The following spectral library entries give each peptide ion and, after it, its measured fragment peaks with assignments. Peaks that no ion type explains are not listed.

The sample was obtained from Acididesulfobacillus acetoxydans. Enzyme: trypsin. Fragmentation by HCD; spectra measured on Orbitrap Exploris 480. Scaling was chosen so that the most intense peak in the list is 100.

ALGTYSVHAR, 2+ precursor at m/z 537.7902
136.077 8 imm. Y
157.134 100 a2
175.120 12 y1
185.130 42 b2
246.156 12 y2
383.218 10 y3
436.725 9 y8-H2O++
445.732 9 y8++
482.286 8 y4
569.318 25 y5
714.375 8 y6-H2O
732.384 32 y6
833.431 8 y7
890.453 52 y8
Confidence in the match: 99%

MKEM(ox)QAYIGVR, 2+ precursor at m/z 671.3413
104.054 17 imm. M
175.120 31 y1
243.118 7 b2-NH3
260.145 35 b2
331.211 33 y3
389.188 34 b3
444.295 25 y4
472.225 9 b4-CH4SO
573.823 26 y10-CH4SO++
596.809 9 y10-H2O++
605.818 58 y10++
607.361 39 y5
639.341 85 parent-CH4SO++
678.397 48 y6
789.428 10 y7-NH3
806.457 49 y7
889.498 50 y8-CH4SO
953.497 36 y8
1018.539 100 y9-CH4SO
1082.536 81 y9
Confidence in the match: 99%

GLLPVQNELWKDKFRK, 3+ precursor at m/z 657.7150
129.103 15 y1-H2O
143.119 23 a2
169.134 15 internal PV-CO
171.114 23 b2
197.130 9 internal PV
284.198 8 b3
563.317 46 y13+++
578.381 10 y4
601.013 8 y14+++
693.410 9 y5
737.409 6 y11-H2O++
737.900 14 y11-NH3++
746.411 24 y11++
795.945 18 y12++
835.962 13 y13-NH3++
844.472 100 y13++
901.017 9 y14++
901.518 11 y14++ iso1
1007.587 7 y7
Confidence in the match: 99%

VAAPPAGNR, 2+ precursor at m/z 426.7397
112.087 6 imm. R-NH3
141.103 12 internal AP-CO
143.119 17 a2
157.109 3 y1-H2O
158.093 5 y1-NH3
169.099 8 internal AP
171.114 42 b2
175.120 18 y1
242.151 9 b3
257.642 21 y5++
306.169 100 y6++
341.683 4 y7++
417.223 6 y4
514.276 74 y5
594.297 5 y6-NH3
611.329 58 y6
682.367 28 y7
753.404 22 y8
Confidence in the match: 99%